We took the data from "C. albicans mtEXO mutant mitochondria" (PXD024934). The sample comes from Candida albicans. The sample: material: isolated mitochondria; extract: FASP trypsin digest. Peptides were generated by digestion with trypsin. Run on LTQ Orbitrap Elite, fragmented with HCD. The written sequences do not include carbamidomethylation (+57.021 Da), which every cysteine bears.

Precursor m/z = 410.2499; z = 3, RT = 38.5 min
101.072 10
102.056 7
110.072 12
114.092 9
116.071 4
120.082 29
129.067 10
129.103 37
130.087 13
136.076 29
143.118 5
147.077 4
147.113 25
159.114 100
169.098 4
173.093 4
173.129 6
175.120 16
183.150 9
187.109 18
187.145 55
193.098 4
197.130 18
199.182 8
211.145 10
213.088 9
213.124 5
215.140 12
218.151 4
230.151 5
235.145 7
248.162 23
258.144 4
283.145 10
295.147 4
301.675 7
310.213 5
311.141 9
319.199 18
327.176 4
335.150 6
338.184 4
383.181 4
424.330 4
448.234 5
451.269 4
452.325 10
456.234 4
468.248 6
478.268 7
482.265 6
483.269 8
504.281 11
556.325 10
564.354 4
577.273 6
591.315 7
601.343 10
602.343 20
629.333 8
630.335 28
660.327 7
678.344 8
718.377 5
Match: KLPIVSSGGAATK (0.99)
Modifications: none | Chemical formula: C54H97N15O17 | Intensity explained: 25% | Cleavages seen: 7 of 12 | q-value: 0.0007 | Organism: Candida albicans | Order not shown by the fragments: K1-I4, G8-A10
Peak annotations: 129.103 -> y1-H2O | 147.113 -> y1 | 248.162 -> y2 | 187.109 -> y4-NH3^2 | 319.199 -> y3 | 130.087 -> y1-NH3 | 504.281 -> y6 | 452.325 -> b4 | 678.344 -> y8 | 591.315 -> y7 | 230.151 -> y2-H2O | 310.213 -> PIV internal | 116.071 -> y2-NH3^2 | 424.330 -> a4 | 218.151 -> b4-NH3^2